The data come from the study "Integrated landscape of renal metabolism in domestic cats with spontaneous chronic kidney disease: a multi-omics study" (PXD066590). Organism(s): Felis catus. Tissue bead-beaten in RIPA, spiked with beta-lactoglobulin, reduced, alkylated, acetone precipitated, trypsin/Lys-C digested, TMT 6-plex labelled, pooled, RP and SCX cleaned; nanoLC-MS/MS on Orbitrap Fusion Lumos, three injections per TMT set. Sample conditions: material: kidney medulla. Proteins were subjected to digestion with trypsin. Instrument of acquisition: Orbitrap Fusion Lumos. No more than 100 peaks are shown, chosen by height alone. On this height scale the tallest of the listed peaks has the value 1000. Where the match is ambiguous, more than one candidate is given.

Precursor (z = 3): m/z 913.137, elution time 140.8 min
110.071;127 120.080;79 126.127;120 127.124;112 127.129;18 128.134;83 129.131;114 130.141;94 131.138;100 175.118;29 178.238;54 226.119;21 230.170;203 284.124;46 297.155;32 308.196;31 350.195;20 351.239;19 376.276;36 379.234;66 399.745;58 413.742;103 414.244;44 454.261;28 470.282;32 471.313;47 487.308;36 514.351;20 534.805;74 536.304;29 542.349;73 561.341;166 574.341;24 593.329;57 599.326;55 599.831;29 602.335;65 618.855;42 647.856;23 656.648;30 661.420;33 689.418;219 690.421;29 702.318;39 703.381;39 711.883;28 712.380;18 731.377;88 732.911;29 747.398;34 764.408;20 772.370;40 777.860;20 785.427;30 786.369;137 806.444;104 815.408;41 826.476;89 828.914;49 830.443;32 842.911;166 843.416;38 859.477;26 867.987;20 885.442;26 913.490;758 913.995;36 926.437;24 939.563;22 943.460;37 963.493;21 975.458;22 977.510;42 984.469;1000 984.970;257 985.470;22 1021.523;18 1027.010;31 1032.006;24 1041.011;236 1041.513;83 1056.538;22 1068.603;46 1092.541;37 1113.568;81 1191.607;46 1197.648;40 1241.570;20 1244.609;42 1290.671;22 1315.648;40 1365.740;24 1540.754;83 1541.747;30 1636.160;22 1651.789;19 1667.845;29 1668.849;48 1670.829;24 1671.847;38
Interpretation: [TMT6plex]-LQAFHIEEPQAMGLQLYYNSR
Probability correct: 99%
Chemical formula: C121[13C]4H190N31[15N]O35S | Calculated monoisotopic mass: 2736.3897 Da | Bond coverage: 16 of 20 | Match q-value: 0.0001 | Protein: Serpin B10 (SERPINB10, A0ABI7X796) | Location: 225-245 | Protein's organism: Felis catus | Stretches of unproven order: L1-Q2, Y17-S20
Ions assigned:
- imm H, 110.071
- imm F, 120.080
- reporter ion, 126.127
- reporter ion, 127.124
- reporter ion, 127.129
- reporter ion, 128.134
- reporter ion, 129.131
- reporter ion, 130.141
- reporter ion, 131.138
- y1+, 175.118
- intact tag, 230.170
- int(PQA), 297.155
- b5++, 413.742
- b5++ iso1, 414.244
- b6++, 470.282
- b2+, 471.313
- a3+, 514.351
- b7++, 534.805
- b3+, 542.349
- b8++, 599.326
- b8++ iso1, 599.831
- b9++, 647.856
- a4+, 661.420
- b4+, 689.418
- b4+ iso1, 690.421
- y5+, 702.318
- b10++, 711.883
- b10++ iso1, 712.380
- b11++, 747.398
- y6+, 815.408
- b5+, 826.476
- y7-NH3+, 926.437
- b6+, 939.563
- y7+, 943.460
- y8+, 1056.538
- b7+, 1068.603
- y9+, 1113.568
- b8+, 1197.648
- y10+, 1244.609
- y11+, 1315.648
- y13+, 1540.754
- y13+ iso1, 1541.747
- y14-H2O+, 1651.789